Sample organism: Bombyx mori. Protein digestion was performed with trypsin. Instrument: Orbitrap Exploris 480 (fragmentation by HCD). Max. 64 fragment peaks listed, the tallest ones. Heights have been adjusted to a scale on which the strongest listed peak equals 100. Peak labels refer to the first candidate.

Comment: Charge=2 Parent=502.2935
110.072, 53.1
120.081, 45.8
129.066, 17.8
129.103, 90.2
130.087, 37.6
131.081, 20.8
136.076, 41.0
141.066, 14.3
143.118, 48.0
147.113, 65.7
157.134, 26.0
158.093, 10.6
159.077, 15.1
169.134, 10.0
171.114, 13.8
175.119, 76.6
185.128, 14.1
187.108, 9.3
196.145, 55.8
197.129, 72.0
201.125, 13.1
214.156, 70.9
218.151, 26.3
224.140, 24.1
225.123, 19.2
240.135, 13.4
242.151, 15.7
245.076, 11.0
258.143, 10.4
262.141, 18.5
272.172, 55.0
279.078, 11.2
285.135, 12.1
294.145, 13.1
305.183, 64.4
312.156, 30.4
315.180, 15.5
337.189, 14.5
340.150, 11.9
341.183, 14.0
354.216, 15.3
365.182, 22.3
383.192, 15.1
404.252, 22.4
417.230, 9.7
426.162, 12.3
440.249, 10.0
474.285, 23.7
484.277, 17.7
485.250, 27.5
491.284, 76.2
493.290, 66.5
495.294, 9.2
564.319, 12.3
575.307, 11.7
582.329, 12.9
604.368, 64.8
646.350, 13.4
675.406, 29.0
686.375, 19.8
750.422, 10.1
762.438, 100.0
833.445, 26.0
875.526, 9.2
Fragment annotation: y1 (147.113) | y2 (218.151) | y3 (305.183) | y4 (404.252) | y5 (491.284) | y6 (604.368) | y7 (675.406) | y8 (762.438) | y9 (875.526) | b2 (242.151) | y1-H2O (129.103) | y1-NH3 (130.087) | y2-NH3 (201.125) | b2-H2O (224.140) | b2-NH3 (225.123) | b3-NH3 (312.156) | b4-NH3 (383.192) | b5-H2O (495.294) | b6-H2O (582.329) | a2 (214.156) | precursor-H2O²⁺ (493.290) | internal-SA-CO (131.081) | internal-SA-H2O (141.066) | internal-AL-CO (157.134) | internal-SA (159.077) | internal-AL (185.128) | internal-SV (187.108)
Match: QLSALSVSAK
Certainty: near certain
Monoisotopic mass: 1002.5710 Da
Residues the ladder does not order: none